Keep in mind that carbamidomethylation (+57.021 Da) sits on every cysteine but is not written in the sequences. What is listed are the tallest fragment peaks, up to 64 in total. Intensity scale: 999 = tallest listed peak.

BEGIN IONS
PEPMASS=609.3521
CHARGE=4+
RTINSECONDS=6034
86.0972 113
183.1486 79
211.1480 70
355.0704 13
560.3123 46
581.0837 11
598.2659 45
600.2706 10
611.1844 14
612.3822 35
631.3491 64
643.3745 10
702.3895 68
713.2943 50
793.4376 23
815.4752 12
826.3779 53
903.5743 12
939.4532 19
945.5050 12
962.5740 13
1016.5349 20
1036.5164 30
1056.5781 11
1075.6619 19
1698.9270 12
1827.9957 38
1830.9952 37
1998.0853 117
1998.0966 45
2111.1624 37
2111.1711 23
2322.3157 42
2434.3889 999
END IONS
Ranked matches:
* LPILGIELPRPAKPLLDYMER (confidence 99%)
Mods: none; Formula: C113H188N28O29S; Precursor mass error: -1.0 ppm; Intensity explained: 72%; Bond coverage: 10 of 20; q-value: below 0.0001; Neutral mass: 2433.379 Da; Order taken from the database: P2-I3, G5-I6, P9-K13, P14-L15, Y18-R21
Fragment ions: 2434.3889 -> precursor, 1998.0853 -> y17, 86.0972 -> immonium L/I, 183.1486 -> a2, 826.3779 -> y6, 713.2943 -> y5, 598.2659 -> y4, 1827.9957 -> y15, 1036.5164 -> y8, 793.4376 -> y13²⁺, 2111.1711 -> y18, 1698.9270 -> y14, 581.0837 -> y20⁴⁺

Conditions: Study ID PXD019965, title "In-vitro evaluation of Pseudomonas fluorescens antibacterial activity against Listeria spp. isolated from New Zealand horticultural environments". Biological source: Pseudomonas fluorescens. Sample details: material: cells; medium: BHI broth; time: 24 h growth; extract: whole-cell lysate, tryptic digest. Enzyme used for proteolysis: trypsin. MS instrument: TripleTOF 6600.